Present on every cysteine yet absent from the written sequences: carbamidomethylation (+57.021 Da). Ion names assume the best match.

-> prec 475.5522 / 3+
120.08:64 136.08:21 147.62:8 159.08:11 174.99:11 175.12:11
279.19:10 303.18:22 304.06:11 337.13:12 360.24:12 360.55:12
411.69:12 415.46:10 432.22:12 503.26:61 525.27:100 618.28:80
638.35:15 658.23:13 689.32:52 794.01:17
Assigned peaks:
- 175.12: y1
- 303.18: y2
- 432.22: y3
- 503.26: y4
- 525.27: b6-H3PO4
- 618.28: y5
- 638.35: b7-H3PO4
- 689.32: y6
Call: AS[Phospho]LEAAIADAEQR
ID confidence: confident, 99%
Next best: -
Modifications: phosphorylation on S2
Calculated monoisotopic mass: 1423.6344 Da
Precursor error: +0.2 ppm
Share of listed intensity explained: 61%
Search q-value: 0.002
Protein match: Keratin, type II cytoskeletal 8 (KRT8, P05787)
Protein positions: 329-341
Residues whose order the peaks leave open: A1-I7

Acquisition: This sample is of Homo sapiens origin. The sample: material: cancer cell line. For digestion, trypsin was used. Acquisition was done on Q Exactive Plus.